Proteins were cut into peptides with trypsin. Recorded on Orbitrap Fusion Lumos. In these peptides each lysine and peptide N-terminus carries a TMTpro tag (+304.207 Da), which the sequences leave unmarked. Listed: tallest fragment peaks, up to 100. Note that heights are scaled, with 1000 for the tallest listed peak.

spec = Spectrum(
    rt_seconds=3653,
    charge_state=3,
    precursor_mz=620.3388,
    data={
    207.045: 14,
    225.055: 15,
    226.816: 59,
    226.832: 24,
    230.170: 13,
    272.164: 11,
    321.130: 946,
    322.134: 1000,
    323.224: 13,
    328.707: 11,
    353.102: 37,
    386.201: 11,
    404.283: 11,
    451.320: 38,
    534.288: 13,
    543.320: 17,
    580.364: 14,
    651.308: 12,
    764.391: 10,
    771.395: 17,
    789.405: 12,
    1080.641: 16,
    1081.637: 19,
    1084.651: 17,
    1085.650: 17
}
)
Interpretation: NDPASYVEVEK [very likely, 90%]
Modifications: only the fixed ones
Formula: C70[13C]14H133N15[15N]4O27
Mass error: -1.3 ppm
Explained intensity: 4%
Backbone bonds with an ion: 4 of 10
Measured neutral mass: 1857.995 Da
Peak identities: 451.320 -> y(1); 771.395 -> b(5)-H2O; 580.364 -> y(2); 534.288 -> b(2); 789.405 -> b(5)